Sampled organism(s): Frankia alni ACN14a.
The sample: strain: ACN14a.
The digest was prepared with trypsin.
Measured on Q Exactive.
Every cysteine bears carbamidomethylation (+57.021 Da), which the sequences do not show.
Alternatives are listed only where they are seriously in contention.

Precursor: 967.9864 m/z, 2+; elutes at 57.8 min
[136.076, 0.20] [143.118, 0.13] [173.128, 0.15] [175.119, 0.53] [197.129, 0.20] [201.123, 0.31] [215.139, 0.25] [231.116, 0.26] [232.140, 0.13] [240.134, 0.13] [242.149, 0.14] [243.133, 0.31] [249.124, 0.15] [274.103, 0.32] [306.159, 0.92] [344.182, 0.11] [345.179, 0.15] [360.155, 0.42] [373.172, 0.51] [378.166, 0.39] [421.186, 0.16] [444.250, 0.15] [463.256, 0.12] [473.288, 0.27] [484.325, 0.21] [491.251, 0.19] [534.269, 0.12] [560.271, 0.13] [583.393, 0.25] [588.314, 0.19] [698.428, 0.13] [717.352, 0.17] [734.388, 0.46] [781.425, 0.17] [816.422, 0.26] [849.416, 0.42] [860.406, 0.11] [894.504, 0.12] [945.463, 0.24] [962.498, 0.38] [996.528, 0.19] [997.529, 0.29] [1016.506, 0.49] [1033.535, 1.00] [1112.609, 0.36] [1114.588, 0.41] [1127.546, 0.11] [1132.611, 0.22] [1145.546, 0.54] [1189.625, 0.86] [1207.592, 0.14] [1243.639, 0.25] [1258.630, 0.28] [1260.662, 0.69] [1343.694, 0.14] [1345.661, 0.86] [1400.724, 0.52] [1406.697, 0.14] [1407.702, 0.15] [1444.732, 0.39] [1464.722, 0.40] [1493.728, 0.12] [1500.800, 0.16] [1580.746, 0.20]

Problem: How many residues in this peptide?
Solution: 17 residues.

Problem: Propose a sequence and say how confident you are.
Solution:
* FTEIVSLEAEVEDLQGR: 99%

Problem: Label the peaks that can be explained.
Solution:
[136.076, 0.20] [?] [143.118, 0.13] [?] [173.128, 0.15] [?] [175.119, 0.53] [y1] [197.129, 0.20] [?] [201.123, 0.31] [?] [215.139, 0.25] [?] [231.116, 0.26] [b2-H2O] [232.140, 0.13] [y2] [240.134, 0.13] [?] [242.149, 0.14] [?] [243.133, 0.31] [?] [249.124, 0.15] [b2] [274.103, 0.32] [?] [306.159, 0.92] [?] [344.182, 0.11] [int. TEI] [345.179, 0.15] [?] [360.155, 0.42] [b3-H2O] [373.172, 0.51] [?] [378.166, 0.39] [b3] [421.186, 0.16] [?] [444.250, 0.15] [?] [463.256, 0.12] [a4] [473.288, 0.27] [y4] [484.325, 0.21] [?] [491.251, 0.19] [b4] [534.269, 0.12] [?] [560.271, 0.13] [?] [583.393, 0.25] [?] [588.314, 0.19] [y5] [698.428, 0.13] [?] [717.352, 0.17] [y6] [734.388, 0.46] [?] [781.425, 0.17] [?] [816.422, 0.26] [y7] [849.416, 0.42] [?] [860.406, 0.11] [?] [894.504, 0.12] [?] [945.463, 0.24] [y8] [962.498, 0.38] [?] [996.528, 0.19] [?] [997.529, 0.29] [?] [1016.506, 0.49] [y9] [1033.535, 1.00] [?] [1112.609, 0.36] [?] [1114.588, 0.41] [?] [1127.546, 0.11] [y10-H2O] [1132.611, 0.22] [?] [1145.546, 0.54] [y10] [1189.625, 0.86] [?] [1207.592, 0.14] [?] [1243.639, 0.25] [?] [1258.630, 0.28] [y11] [1260.662, 0.69] [?] [1343.694, 0.14] [?] [1345.661, 0.86] [y12] [1400.724, 0.52] [?] [1406.697, 0.14] [?] [1407.702, 0.15] [?] [1444.732, 0.39] [y13] [1464.722, 0.40] [?] [1493.728, 0.12] [?] [1500.800, 0.16] [?] [1580.746, 0.20] [?]

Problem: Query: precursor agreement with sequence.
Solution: With a calculated m/z of 967.9889, the error comes to -2.6 ppm.

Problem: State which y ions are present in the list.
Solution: y1, y2, y4, y5, y6, y7, y8, y9, y10, y11, y12 and y13.